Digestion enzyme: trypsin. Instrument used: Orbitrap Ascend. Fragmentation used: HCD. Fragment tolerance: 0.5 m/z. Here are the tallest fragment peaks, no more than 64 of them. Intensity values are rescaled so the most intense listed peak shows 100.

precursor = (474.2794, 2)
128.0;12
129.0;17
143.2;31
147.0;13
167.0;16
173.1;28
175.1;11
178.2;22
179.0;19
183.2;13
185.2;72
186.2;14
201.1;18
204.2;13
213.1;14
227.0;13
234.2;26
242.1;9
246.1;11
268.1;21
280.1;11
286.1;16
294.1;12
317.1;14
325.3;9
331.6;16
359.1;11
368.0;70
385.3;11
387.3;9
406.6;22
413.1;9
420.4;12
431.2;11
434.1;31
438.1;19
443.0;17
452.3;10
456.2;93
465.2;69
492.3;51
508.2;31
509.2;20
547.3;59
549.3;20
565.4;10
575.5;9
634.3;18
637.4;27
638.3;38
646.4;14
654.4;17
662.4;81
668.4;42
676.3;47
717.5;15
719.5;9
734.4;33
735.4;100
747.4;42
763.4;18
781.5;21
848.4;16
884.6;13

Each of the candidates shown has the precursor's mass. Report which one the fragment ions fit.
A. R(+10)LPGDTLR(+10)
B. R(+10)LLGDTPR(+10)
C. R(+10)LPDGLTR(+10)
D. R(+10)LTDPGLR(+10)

C; R(+10)LPDGLTR(+10). A count of matched b and y ions gives 9 for A, 6 for B, 11 for C and 8 for D.

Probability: 99%
Matched peaks:
185.2 y1
268.1 y2-H2O
280.1 b2
286.1 y2
456.2 y4
465.2 parent-H2O^2
492.3 b4
549.3 b5
662.4 b6
668.4 y6
763.4 b7
781.5 y7